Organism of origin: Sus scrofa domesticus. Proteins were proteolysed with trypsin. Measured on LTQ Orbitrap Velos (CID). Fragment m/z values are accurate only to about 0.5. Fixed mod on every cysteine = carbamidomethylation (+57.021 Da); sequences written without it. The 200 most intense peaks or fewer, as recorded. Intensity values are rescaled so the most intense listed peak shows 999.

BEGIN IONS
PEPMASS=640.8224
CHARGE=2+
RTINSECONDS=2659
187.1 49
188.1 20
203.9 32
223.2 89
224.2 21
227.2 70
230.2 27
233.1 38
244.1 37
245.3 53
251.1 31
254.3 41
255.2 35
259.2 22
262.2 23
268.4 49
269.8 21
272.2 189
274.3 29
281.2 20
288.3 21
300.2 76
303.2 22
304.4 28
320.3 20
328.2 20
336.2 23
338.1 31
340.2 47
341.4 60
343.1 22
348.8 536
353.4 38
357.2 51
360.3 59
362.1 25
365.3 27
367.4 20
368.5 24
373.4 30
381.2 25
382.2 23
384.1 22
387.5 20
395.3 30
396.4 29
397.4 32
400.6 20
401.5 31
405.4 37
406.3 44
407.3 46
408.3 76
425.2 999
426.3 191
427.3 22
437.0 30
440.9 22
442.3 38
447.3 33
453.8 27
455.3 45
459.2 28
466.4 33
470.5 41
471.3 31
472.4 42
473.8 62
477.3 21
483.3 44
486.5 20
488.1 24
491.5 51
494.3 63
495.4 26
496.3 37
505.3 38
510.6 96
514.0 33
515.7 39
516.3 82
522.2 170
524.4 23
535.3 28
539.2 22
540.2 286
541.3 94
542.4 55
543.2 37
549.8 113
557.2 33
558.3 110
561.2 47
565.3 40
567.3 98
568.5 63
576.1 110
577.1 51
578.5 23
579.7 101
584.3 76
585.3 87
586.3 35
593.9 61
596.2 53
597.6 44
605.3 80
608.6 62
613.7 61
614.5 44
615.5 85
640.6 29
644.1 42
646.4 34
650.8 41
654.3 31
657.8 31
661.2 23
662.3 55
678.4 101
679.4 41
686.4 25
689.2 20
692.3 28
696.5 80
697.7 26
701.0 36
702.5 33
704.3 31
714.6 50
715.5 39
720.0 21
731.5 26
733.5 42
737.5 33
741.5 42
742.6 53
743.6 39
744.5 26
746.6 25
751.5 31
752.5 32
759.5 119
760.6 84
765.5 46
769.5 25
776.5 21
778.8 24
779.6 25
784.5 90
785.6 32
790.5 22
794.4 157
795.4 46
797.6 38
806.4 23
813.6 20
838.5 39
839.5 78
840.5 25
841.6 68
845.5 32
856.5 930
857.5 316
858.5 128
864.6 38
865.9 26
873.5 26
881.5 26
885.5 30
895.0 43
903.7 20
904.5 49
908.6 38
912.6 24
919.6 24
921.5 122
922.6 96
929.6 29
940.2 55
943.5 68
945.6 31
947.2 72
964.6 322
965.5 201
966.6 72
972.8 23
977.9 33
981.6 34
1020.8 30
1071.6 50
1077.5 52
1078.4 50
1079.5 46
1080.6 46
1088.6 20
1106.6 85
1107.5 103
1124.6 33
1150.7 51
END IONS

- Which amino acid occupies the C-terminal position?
  Arginine, R.

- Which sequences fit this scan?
  #1 LWGIDRDSYR (confidence 99%)

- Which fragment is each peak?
  272.2 -> a2; 300.2 -> b2; 338.1 -> y2; 348.8 -> y5 2+; 357.2 -> b3; 425.2 -> y3; 426.3 -> y3 iso1; 522.2 -> y4-H2O; 540.2 -> y4; 541.3 -> y4 iso1; 567.3 -> b5-H2O; 585.3 -> b5; 586.3 -> b5 iso1; 678.4 -> y5-H2O; 679.4 -> y5-H2O iso1; 696.5 -> y5; 794.4 -> y6-NH3; 795.4 -> y6-NH3 iso1; 856.5 -> b7; 857.5 -> b7 iso1; 943.5 -> b8; 964.6 -> y8-NH3; 965.5 -> y8-NH3 iso1; 1106.6 -> b9

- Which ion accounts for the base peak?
  The m/z 425.2 peak is y3, meaning the last 3 residues (SYR), charge 1+.

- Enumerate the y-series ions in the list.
  y2, y3, y4 and y5.